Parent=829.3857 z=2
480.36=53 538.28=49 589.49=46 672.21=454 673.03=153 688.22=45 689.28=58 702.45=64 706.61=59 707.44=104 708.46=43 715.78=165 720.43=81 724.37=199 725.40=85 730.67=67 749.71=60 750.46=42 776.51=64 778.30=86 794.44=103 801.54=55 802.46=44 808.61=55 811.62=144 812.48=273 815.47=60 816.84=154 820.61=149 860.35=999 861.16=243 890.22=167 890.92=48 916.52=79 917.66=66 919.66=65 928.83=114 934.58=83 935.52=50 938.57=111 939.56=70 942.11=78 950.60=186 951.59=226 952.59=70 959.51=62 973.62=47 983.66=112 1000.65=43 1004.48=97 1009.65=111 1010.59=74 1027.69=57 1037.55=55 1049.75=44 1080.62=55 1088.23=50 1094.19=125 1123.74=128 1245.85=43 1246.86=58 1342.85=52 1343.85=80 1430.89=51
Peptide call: EYVDAAALTGEEAYR (probable, 90%)
PTMs: none; Chemical formula: C72H108N18O27; Calculated mass: 1656.7631 Da; Bonds covered: 5 of 14; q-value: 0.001; Species: Chlamydomonas reinhardtii; Order taken from the database: E1-A5, L8-T9, G10-E11, E12-R15
Fragment assignments:
480.36=53[?] 538.28=49[y4] 589.49=46[?] 672.21=454[?] 673.03=153[?] 688.22=45[?] 689.28=58[?] 702.45=64[b7-H2O] 706.61=59[?] 707.44=104[y6-NH3] 708.46=43[y6-NH3 13C] 715.78=165[?] 720.43=81[b7] 724.37=199[y6] 725.40=85[y6 13C] 730.67=67[?] 749.71=60[?] 750.46=42[?] 776.51=64[?] 778.30=86[?] 794.44=103[?] 801.54=55[?] 802.46=44[?] 808.61=55[?] 811.62=144[?] 812.48=273[?] 815.47=60[b8-H2O] 816.84=154[?] 820.61=149[parent-H2O 2+] 860.35=999[?] 861.16=243[?] 890.22=167[?] 890.92=48[?] 916.52=79[b9-H2O] 917.66=66[?] 919.66=65[?] 928.83=114[?] 934.58=83[b9] 935.52=50[b9 13C] 938.57=111[y8] 939.56=70[y8 13C] 942.11=78[?] 950.60=186[?] 951.59=226[?] 952.59=70[?] 959.51=62[?] 973.62=47[b10-H2O] 983.66=112[?] 1000.65=43[?] 1004.48=97[?] 1009.65=111[y9] 1010.59=74[y9 13C] 1027.69=57[?] 1037.55=55[?] 1049.75=44[?] 1080.62=55[y10] 1088.23=50[?] 1094.19=125[?] 1123.74=128[?] 1245.85=43[?] 1246.86=58[?] 1342.85=52[?] 1343.85=80[?] 1430.89=51[?]

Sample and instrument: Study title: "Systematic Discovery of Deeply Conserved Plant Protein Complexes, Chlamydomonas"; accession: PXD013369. Taxonomy: Chlamydomonas reinhardtii. Conditions of this sample: run type: fraction series; strain: UTEX 2337 (cell wall-less); material: whole cells; extract: nuclear extract (CelLytic PN kit); method: size exclusion fractionation (BioSep-SEC-s4000), Orbitrap Fusion; fraction: 27. Enzyme used for proteolysis: trypsin. MS2 resolution: low (0.5 m/z tolerance).